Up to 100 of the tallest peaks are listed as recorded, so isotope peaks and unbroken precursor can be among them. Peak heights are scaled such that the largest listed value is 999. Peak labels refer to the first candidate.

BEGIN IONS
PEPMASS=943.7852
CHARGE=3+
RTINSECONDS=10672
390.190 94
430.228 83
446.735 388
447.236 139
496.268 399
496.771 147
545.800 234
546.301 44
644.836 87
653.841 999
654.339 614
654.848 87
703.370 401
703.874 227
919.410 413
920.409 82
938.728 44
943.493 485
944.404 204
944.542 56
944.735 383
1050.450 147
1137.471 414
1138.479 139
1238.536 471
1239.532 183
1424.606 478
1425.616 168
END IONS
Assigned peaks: 390.190: b7++ | 446.735: b8++ | 447.236: b8++ iso1 | 496.268: b9++ | 496.771: b9++ iso1 | 545.800: b10++ | 546.301: b10++ iso1 | 644.836: b12-H2O++ | 653.841: b12++ | 654.339: b12++ iso1 | 703.370: b13++ | 703.874: b13++ iso1 | 919.410: y8 | 920.409: y8 iso1 | 1050.450: y9 | 1137.471: y10 | 1138.479: y10 iso1 | 1238.536: y11 | 1239.532: y11 iso1 | 1424.606: y12 | 1425.616: y12 iso1
First choice: EAVRDAHLVVTDVWTSMGQEEETAR [90%]
Mods: none; Formula: C119H189N35O43S; Calculated monoisotopic mass: 2828.3399 Da; Precursor mass error: -2.2 ppm; Share of listed intensity explained: 82%; Bonds covered: 10 of 24; Protein: Ornithine carbamoyltransferase (argF, Q88NX4); Location: 208-232; Observed mass: 2828.334 Da; Residues whose order the peaks leave open: E1-H7, T11-D12, G18-R25

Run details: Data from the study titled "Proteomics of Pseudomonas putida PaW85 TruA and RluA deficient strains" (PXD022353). This sample is of Pseudomonas putida KT2440 origin. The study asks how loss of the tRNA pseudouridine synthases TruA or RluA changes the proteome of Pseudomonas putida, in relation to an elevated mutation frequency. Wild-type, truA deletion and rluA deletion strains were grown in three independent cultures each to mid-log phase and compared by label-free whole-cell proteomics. Conditions of this sample: strain: PaW85 (KT2440 isogenic); material: whole cells; genotype: wild type; medium: M9 glucose + casamino acids; time: mid-log phase. Protease: trypsin. For these measurements the instrument was LTQ Orbitrap XL.